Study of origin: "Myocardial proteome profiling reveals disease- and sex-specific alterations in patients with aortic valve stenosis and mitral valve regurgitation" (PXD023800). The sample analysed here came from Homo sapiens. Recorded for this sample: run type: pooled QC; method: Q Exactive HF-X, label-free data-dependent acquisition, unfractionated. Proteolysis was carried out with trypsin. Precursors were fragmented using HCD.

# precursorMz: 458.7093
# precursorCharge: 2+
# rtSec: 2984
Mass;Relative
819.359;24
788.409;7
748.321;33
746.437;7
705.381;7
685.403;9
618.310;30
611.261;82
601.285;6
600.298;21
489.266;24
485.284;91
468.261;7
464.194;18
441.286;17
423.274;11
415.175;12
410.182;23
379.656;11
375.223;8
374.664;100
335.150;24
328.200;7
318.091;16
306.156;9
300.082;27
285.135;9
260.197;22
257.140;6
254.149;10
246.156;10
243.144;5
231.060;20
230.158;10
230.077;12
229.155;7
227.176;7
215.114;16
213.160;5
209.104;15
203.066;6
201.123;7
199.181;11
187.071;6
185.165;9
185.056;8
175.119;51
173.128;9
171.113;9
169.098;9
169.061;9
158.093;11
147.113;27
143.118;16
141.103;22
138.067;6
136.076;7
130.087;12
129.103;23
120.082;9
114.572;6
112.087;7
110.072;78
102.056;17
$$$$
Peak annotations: 102.056 imm E, 110.072 imm H, 112.087 imm R-NH3, 120.082 imm F, 141.103 a2, 158.093 y1-NH3, 169.098 b2, 175.119 y1, 209.104 AH internal, 257.140 HF-CO internal, 285.135 HF internal, 306.156 b3, 335.150 y2, 374.664 y5++, 410.182 y6++, 464.194 y3, 611.261 y4, 748.321 y5, 819.359 y6
Potential peptides: {"PAHFEC[Carbamidomethyl]R": 0.99}
Modified residues: carbamidomethylation on C6
Formula: C39H57N13O11S
Error: +2.1 ppm
Explained intensity: 47%
Cleavages seen: 6 of 6
Species: Homo sapiens
Observed mass: 915.404 Da
Peptide ends: one end was not made by the enzyme
Order not fixed by the main ion series: none